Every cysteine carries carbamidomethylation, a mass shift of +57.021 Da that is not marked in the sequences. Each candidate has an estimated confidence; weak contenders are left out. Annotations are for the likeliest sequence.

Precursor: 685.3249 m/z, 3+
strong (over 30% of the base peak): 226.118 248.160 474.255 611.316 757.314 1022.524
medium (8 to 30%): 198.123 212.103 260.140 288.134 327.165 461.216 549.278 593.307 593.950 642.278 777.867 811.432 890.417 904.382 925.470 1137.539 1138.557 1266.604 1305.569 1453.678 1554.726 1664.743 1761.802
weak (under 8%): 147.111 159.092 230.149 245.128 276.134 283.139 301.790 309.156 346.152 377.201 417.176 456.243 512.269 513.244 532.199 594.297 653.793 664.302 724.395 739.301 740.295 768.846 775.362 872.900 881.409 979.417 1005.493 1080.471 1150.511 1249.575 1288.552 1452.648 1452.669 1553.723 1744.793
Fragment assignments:
- y_1, 147.11
- y_2, 248.16
- y_3, 377.20
- y_4, 474.26
- y_5, 611.32
- y_6, 724.40
- y_7, 811.43
- y_8, 925.47
- y_9, 1022.52
- y_10, 1137.54
- y_11, 1266.60
- y_12, 1452.67
- y_13, 1553.72
- b_3, 276.13
- y_2-18, 230.15
- y_4-18, 456.24
- y_5-18, 593.31
- y_5-17, 594.30
- y_9-17, 1005.49
- y_11-17, 1249.58
- y_13-17^2, 768.85
- y_14-17, 1664.74
- y_15-17, 1761.80
- y_15-17^2, 881.41
- PQ-28 internal, 198.12
- PN internal, 212.10
- PQ internal, 226.12
- FP internal, 245.13
- TW-28 internal, 260.14
- TW internal, 288.13
- PQT-18 internal, 309.16
- PQT internal, 327.17
- TWE internal, 417.18
- PQTW internal, 513.24
- TWED internal, 532.20
- PNSIH internal, 549.28
- PQTWED internal, 757.31
- Imm-W, 159.09
Best candidate: GAFPQTWEDPNSIHPETK [high]
Cleavages seen: 14 of 17
From protein: Inorganic pyrophosphatase (SMACR_00229, A0A8S9A903)
Organism: Sordaria macrospora
Observed mass: 2052.953 Da
Cleavage: one end was not made by the enzyme

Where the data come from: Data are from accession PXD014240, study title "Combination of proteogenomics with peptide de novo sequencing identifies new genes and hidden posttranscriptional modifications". The sample material stems from Sordaria macrospora. Sample details: strain: R19027 (wild type); genotype: wild type; genome: PRJNA391581; material: mycelium; time: 7 days; medium: BMM liquid medium; method: trypsin digestion, pH 8. Digestion enzyme: trypsin.